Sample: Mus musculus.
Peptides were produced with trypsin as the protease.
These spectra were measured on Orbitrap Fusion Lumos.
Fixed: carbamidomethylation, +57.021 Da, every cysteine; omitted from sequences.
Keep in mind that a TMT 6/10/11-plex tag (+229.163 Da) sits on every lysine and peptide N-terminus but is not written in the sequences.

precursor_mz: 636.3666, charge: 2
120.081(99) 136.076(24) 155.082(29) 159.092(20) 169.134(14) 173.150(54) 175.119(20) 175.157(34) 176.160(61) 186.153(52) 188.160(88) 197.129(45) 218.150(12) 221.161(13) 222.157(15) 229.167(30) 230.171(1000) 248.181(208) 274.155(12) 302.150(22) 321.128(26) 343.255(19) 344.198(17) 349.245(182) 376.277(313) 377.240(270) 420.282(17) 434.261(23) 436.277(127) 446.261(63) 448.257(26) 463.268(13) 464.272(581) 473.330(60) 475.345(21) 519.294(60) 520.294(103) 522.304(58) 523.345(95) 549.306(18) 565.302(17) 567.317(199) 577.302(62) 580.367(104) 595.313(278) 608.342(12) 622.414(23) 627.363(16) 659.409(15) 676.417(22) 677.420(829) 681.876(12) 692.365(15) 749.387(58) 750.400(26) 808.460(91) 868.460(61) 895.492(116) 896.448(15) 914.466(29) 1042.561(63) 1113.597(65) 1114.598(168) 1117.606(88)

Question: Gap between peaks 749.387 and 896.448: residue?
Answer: The two peaks differ by 147.061; this matches phenylalanine (F), residue mass 147.068.

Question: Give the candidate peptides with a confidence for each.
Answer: FSMPGFK [firm, 99%]

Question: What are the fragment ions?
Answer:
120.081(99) [imm(F)] 136.076(24) [?] 155.082(29) [int(PG)] 159.092(20) [?] 169.134(14) [?] 173.150(54) [?] 175.119(20) [?] 175.157(34) [?] 176.160(61) [?] 186.153(52) [?] 188.160(88) [?] 197.129(45) [?] 218.150(12) [?] 221.161(13) [?] 222.157(15) [?] 229.167(30) [?] 230.171(1000) [tag ion] 248.181(208) [?] 274.155(12) [?] 302.150(22) [int(PGF)] 321.128(26) [?] 343.255(19) [?] 344.198(17) [?] 349.245(182) [a1] 376.277(313) [y1] 377.240(270) [b1] 420.282(17) [?] 434.261(23) [?] 436.277(127) [a2] 446.261(63) [b2-H2O] 448.257(26) [?] 463.268(13) [?] 464.272(581) [b2] 473.330(60) [?] 475.345(21) [?] 519.294(60) [?] 520.294(103) [?] 522.304(58) [?] 523.345(95) [y2] 549.306(18) [?] 565.302(17) [?] 567.317(199) [a3] 577.302(62) [b3-H2O] 580.367(104) [y3] 595.313(278) [b3] 608.342(12) [?] 622.414(23) [?] 627.363(16) [precursor-H2O(2+)] 659.409(15) [y4-H2O] 676.417(22) [?] 677.420(829) [y4] 681.876(12) [?] 692.365(15) [b4] 749.387(58) [b5] 750.400(26) [?] 808.460(91) [y5] 868.460(61) [a6] 895.492(116) [y6] 896.448(15) [b6] 914.466(29) [?] 1042.561(63) [?] 1113.597(65) [?] 1114.598(168) [?] 1117.606(88) [?]